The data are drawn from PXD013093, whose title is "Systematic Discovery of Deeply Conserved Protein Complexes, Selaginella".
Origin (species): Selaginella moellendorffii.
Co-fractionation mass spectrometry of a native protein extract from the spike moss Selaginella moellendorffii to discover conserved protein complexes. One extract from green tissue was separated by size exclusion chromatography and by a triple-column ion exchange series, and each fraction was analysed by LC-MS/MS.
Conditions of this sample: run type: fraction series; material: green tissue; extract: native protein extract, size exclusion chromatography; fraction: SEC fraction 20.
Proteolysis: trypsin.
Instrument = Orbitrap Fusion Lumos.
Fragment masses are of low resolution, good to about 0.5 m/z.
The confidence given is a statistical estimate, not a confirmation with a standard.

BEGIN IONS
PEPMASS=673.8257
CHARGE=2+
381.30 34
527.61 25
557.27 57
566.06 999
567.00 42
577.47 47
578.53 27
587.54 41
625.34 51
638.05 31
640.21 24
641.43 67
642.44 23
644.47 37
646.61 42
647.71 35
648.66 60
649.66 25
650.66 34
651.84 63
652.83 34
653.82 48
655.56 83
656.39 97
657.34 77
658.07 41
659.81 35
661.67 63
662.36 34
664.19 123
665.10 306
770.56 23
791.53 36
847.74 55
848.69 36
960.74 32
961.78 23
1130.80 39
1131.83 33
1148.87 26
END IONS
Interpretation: TDPNQLTAEETK [moderate, 75%]
Observed mass: 1345.637 Da
Fragment annotation:
- 577.47: y5
- 791.53: y7
- 1130.80: y10
- 566.06: y10^2
- 770.56: b7
- 641.43: a6
- 665.10: parent-H2O^2
- 1131.83: y10 isotope